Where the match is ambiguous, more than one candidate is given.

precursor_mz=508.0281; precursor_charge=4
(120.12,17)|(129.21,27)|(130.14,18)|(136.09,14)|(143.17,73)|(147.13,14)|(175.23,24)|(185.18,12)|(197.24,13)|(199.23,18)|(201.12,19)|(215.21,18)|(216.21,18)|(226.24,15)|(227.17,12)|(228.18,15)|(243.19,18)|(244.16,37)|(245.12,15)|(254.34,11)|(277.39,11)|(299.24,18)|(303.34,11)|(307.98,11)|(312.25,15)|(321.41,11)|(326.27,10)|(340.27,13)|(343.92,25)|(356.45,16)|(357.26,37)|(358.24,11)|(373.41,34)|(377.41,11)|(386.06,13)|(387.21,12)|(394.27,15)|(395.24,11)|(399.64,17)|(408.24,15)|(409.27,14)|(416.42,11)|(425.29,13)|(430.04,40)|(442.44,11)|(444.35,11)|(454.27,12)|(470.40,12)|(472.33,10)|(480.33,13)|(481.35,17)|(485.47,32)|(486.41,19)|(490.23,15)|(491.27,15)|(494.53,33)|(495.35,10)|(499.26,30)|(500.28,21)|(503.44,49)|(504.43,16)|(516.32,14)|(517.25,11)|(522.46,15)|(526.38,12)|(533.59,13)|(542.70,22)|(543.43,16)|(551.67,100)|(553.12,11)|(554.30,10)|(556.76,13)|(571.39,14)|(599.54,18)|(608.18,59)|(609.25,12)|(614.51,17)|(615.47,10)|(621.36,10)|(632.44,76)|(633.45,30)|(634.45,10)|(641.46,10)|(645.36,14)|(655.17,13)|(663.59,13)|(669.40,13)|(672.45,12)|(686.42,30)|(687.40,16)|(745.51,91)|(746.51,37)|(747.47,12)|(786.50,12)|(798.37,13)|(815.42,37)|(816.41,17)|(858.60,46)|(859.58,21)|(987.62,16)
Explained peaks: y9²⁺ at 551.67; y6 at 745.51; y5 at 632.44; a1 at 143.17; y10²⁺ at 608.18; y4 at 503.44; y7 at 858.60; y7²⁺ at 430.04; b7 at 815.42; y6+i at 746.51; y6²⁺ at 373.41; y8²⁺ at 494.53; b6 at 686.42; y5+i at 633.45; b6²⁺ at 343.92; y1 at 175.23; y7+i at 859.58; b2 at 299.24; b7+i at 816.41; y4+i at 504.43; y8 at 987.62; b6+i at 687.40; b7²⁺ at 408.24; b5 at 571.39; b6-NH3 at 669.40; b7-NH3 or b14-H2O²⁺ at 798.37; y11²⁺ at 672.45; y2 at 303.34; y3 at 416.42
Likeliest peptide: [+57.0215]-LKGTNDELNELLESLKR (30%) or LK[+57.0215]GTNDELNELLESLKR (15%)

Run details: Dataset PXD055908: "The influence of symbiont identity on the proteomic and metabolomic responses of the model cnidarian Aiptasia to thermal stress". Origin (species): Exaiptasia diaphana. Sample details: material: host tissue fraction (symbionts removed). The proteins were cleaved with trypsin. Which instrument and fragmentation? Orbitrap Fusion Lumos and HCD. Fragment m/z values are accurate only to about 0.5.